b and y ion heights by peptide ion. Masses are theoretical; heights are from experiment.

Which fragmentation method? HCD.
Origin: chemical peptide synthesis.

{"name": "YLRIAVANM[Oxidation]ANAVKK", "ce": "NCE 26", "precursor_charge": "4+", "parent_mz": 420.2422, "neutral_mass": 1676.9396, "productMz": [147.1128, 217.1315, 223.1603, 273.6736, 275.2078, 277.1547, 280.1818, 309.1921, 315.7003, 321.5078, 354.5306, 358.7263, 374.2762, 389.2180, 394.2449, 433.2558, 445.3133, 446.2395, 451.2664, 467.9380, 481.7580, 505.6327, 524.7841, 531.2922, 546.3398, 559.3562, 566.8108, 617.3770, 630.3933, 716.4454, 777.4287, 787.4825, 891.4717, 901.5254], "relInt": [542, 70, 30, 41, 265, 69, 41, 232, 76, 50, 57, 44, 126, 287, 88, 161, 197, 614, 263, 297, 1000, 756, 142, 536, 218, 342, 101, 842, 447, 324, 73, 109, 45, 37], "label": ["y1", "b3 2+", "y4 2+", "b4 2+", "y2", "b2", "y5 2+", "b5 2+", "y6 2+", "y9 3+", "y10 3+", "b6 2+", "y3", "y7 2+", "b7 2+", "b3", "y4", "y8 2+", "b8 2+", "y13 3+", "y9 2+", "y14 3+", "b9 2+", "y10 2+", "b4", "y5", "y11 2+", "b5", "y6", "b6", "y7", "b7", "y8", "b8"]}

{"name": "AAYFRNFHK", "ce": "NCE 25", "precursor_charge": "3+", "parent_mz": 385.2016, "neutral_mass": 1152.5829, "productMz": [143.0815, 147.1128, 284.1717, 306.1448, 351.1957, 424.7299, 431.2401, 504.2459, 506.2616, 541.7802, 545.2831, 701.3842, 848.4526, 870.4257], "relInt": [172, 117, 34, 5, 7, 159, 6, 3, 1000, 643, 11, 14, 14, 7], "label": ["b2", "y1", "y2", "b3", "y5 2+", "y6 2+", "y3", "b8 2+", "y7 2+", "y8 2+", "y4", "y5", "y6", "b7"]}

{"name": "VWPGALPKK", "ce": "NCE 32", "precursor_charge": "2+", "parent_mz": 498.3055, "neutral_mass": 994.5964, "productMz": [147.1128, 275.2078, 286.1550, 307.2052, 355.7316, 372.2605, 383.2078, 448.7713, 485.3446, 556.3817, 613.4032, 710.4559, 896.5353], "relInt": [57, 16, 314, 1, 588, 347, 1, 29, 28, 27, 102, 1000, 6], "label": ["y1", "y2", "b2", "y6 2+", "y7 2+", "y3", "b3", "y8 2+", "y4", "y5", "y6", "y7", "y8"]}

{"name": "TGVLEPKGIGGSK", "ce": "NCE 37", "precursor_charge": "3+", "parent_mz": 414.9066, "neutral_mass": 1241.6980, "productMz": [147.1128, 159.0764, 234.1448, 258.1448, 291.1663, 323.6978, 348.1878, 363.2133, 371.2289, 372.2242, 461.2718, 493.2875, 518.2933, 542.8217, 571.3324, 597.3243, 646.3882, 725.4192, 743.4410, 872.4836, 985.5677], "relInt": [184, 366, 116, 132, 94, 57, 466, 34, 32, 521, 133, 53, 1000, 16, 26, 125, 365, 129, 1000, 99, 54], "label": ["y1", "b2", "y2", "b3", "y3", "y7 2+", "y4", "b7 2+", "b4", "y8 2+", "y5", "y10 2+", "y6", "y11 2+", "y12 2+", "b6", "y7", "b7", "y8", "y9", "y10"]}

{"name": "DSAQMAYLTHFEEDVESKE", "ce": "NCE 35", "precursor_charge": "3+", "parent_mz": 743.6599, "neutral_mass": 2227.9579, "productMz": [148.0604, 203.0663, 274.1034, 276.1554, 363.1874, 402.1619, 492.2300, 533.2025, 591.2985, 604.2396, 624.7726, 706.3254, 731.8384, 813.3701, 835.3680, 848.8887, 914.4089, 964.4106, 1111.4790, 1248.5378, 1349.5856, 1462.6697], "relInt": [87, 837, 292, 875, 1000, 303, 329, 109, 251, 37, 164, 114, 64, 82, 120, 81, 72, 183, 294, 273, 250, 49], "label": ["y1", "b2", "b3", "y2", "y3", "b4", "y4", "b5", "y5", "b6", "y10 2+", "y6", "y12 2+", "y13 2+", "y7", "y14 2+", "y15 2+", "y8", "y9", "y10", "y11", "y12"]}

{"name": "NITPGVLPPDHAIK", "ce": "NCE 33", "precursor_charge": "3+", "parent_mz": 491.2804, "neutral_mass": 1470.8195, "productMz": [147.1128, 228.1343, 234.6501, 260.1969, 292.1635, 329.1819, 331.2340, 340.6899, 389.2163, 445.7584, 468.2929, 483.2562, 523.8033, 572.3297, 582.3246, 583.3198, 606.8222, 622.8535, 663.3643, 679.3956, 680.3726, 695.4086, 777.4254, 890.5094, 989.5778, 1046.5994, 1143.6521], "relInt": [111, 325, 8, 38, 10, 168, 31, 27, 374, 20, 179, 36, 8, 84, 90, 72, 6, 25, 12, 7, 290, 12, 1000, 152, 13, 54, 4], "label": ["y1", "b2", "y4 2+", "y2", "y5 2+", "b3", "y3", "y6 2+", "y7 2+", "y8 2+", "y4", "b5", "y10 2+", "y11 2+", "b6", "y5", "b12 2+", "y12 2+", "b13 2+", "y13 2+", "y6", "b7", "y7", "y8", "y9", "y10", "y11"]}

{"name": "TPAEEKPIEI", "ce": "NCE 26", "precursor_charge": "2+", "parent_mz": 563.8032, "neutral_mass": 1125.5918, "productMz": [132.1019, 199.1077, 261.1445, 270.1448, 374.2286, 377.1925, 399.1874, 433.7346, 464.7529, 471.2813, 498.2558, 513.2793, 528.2300, 599.3763, 656.3250, 728.4189, 753.3777, 857.4615, 866.4618, 928.4986, 995.5044, 1025.5514], "relInt": [127, 194, 73, 111, 9, 6, 97, 72, 23, 111, 408, 1000, 66, 70, 69, 150, 17, 176, 248, 401, 160, 44], "label": ["y1", "b2", "y2", "b3", "y3", "b7 2+", "b4", "b8 2+", "y8 2+", "y4", "b9 2+", "y9 2+", "b5", "y5", "b6", "y6", "b7", "y7", "b8", "y8", "b9", "y9"]}

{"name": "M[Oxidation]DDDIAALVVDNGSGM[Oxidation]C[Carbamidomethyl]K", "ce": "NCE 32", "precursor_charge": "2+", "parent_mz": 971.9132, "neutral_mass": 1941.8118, "productMz": [147.1128, 263.0696, 307.1435, 378.0966, 454.1789, 493.1235, 511.2003, 598.2324, 606.2076, 655.2538, 677.2447, 748.2818, 769.2968, 861.3658, 884.3237, 960.4343, 983.3921, 1082.4604, 1195.5446, 1266.5817, 1337.6188], "relInt": [36, 225, 147, 252, 88, 1000, 161, 77, 220, 225, 143, 271, 338, 101, 378, 65, 615, 508, 368, 389, 365], "label": ["y1", "b2", "y2", "b3", "y3", "b4", "y4", "y5", "b5", "y6", "b6", "b7", "y7", "b8", "y8", "b9", "y9", "y10", "y11", "y12", "y13"]}

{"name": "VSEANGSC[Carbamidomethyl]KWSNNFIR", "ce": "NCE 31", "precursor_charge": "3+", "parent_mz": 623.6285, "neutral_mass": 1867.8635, "productMz": [175.1190, 187.1077, 218.1394, 288.2030, 387.1874, 435.2714, 532.7855, 549.3143, 612.8008, 656.3168, 663.3573, 684.8275, 741.8489, 750.3893, 777.3676, 841.8888, 885.4048, 936.4686, 1064.5636, 1224.5942, 1368.6477], "relInt": [784, 445, 107, 72, 94, 115, 81, 182, 161, 185, 319, 554, 539, 1000, 866, 584, 944, 883, 221, 133, 68], "label": ["y1", "b2", "y3 2+", "y2", "b4", "y3", "y8 2+", "y4", "y9 2+", "y10 2+", "y5", "y11 2+", "y12 2+", "y6", "y13 2+", "y14 2+", "y15 2+", "y7", "y8", "y9", "y11"]}

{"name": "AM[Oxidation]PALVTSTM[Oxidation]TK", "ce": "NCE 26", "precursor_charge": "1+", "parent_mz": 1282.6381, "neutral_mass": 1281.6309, "productMz": [496.2436, 500.2537, 583.2756, 599.3221, 684.3232, 700.3698, 783.3917, 1064.5657], "relInt": [282, 264, 470, 443, 1000, 227, 399, 920], "label": ["y4", "b5", "y5", "b6", "y6", "b7", "y7", "y10"]}

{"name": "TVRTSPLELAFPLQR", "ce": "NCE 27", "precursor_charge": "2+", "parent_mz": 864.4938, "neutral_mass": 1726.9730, "productMz": [175.1190, 201.1234, 357.2245, 513.3143, 545.3042, 608.3402, 660.3828, 731.4199, 844.5040, 884.4836, 1068.6047, 1183.6833, 1215.6732, 1270.7155, 1371.7631, 1553.8687], "relInt": [751, 222, 319, 309, 270, 189, 183, 211, 456, 551, 218, 476, 1000, 382, 566, 198], "label": ["y1", "b2", "b3", "y4", "b5", "b11 2+", "y5", "y6", "y7", "b8", "b10", "y10", "b11", "y11", "y12", "b14"]}

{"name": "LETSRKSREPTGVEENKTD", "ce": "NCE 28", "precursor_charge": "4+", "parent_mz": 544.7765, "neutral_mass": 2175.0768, "productMz": [134.0448, 235.0925, 243.1339, 303.6401, 363.1874, 368.1614, 417.6956, 429.2335, 446.2064, 448.2406, 477.2303, 481.2634, 524.2776, 567.2918, 605.3062, 606.2729, 611.6414, 643.3466, 645.3240, 648.0045, 671.8573, 681.6870, 688.3382, 721.3915, 735.3156, 785.9128, 850.4341, 907.4556], "relInt": [124, 117, 201, 15, 59, 73, 25, 21, 13, 88, 200, 297, 400, 119, 45, 304, 39, 63, 781, 52, 1000, 44, 528, 673, 401, 175, 64, 42], "label": ["y1", "y2", "b2", "y5 2+", "y3", "y6 2+", "y7 2+", "b11 3+", "y8 2+", "b12 3+", "y4", "b13 3+", "b14 3+", "b15 3+", "b16 3+", "y5", "y16 3+", "b11 2+", "y17 3+", "b17 3+", "b12 2+", "b18 3+", "y18 3+", "b13 2+", "y6", "b14 2+", "b15 2+", "b16 2+"]}